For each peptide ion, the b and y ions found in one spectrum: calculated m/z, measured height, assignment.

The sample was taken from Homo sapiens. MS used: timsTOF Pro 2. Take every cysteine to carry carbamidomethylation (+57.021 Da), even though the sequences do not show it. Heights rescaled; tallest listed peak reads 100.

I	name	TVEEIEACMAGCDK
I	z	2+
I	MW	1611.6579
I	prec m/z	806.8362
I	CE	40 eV
201.123:3.20 "b_2"
262.140:27.25 "y_2"
330.166:31.42 "b_3"
459.209:100.00 "b_4"
479.192:44.56 "y_4"
550.229:30.13 "y_5"
572.293:82.03 "b_5"
681.269:31.08 "y_6"
701.335:22.44 "b_6"
772.372:23.72 "b_7"
841.300:23.07 "y_7"
912.337:50.98 "y_8"
932.403:27.88 "b_8"
1041.380:34.30 "y_9"
1063.443:28.86 "b_9"
1154.464:20.51 "y_10"
1283.506:16.66 "y_11"
1412.549:14.10 "y_12"

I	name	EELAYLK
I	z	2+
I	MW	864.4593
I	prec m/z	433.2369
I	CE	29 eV
259.092:16.63 "b_2"
260.197:23.49 "y_2"
372.177:23.49 "b_3"
423.260:40.38 "y_3"
494.297:100.00 "y_4"
607.381:53.81 "y_5"
736.424:36.94 "y_6"

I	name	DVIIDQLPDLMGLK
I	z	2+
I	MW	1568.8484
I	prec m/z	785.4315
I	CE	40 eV
328.187:70.85 "b_3"
556.298:47.58 "b_5"
561.343:71.83 "y_5"
773.423:91.26 "y_7"
886.507:47.58 "y_8"
1014.565:100.00 "y_9"
1129.592:28.15 "y_10"
1242.676:22.33 "y_11"

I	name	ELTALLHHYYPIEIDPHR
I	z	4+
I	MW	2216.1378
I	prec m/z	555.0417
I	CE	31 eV
262.632:50.98 "y_4(2+)"
312.178:10.47 "y_2"
409.231:100.00 "y_3"
488.764:39.04 "y_8(2+)"
524.258:59.03 "y_4"
539.788:50.49 "b_9(2+)"
621.319:83.35 "b_10(2+)"
637.342:28.10 "y_5"
669.846:83.79 "b_11(2+)"
720.357:35.23 "y_11(2+)"
766.384:56.69 "y_6"
778.446:32.37 "b_7"
788.886:51.90 "y_12(2+)"
790.909:47.61 "b_13(2+)"
845.428:38.57 "y_13(2+)"
879.468:38.09 "y_7"
915.505:5.71 "b_8"
937.489:48.10 "y_15(2+)"
976.521:21.90 "y_8"
1139.584:26.20 "y_9"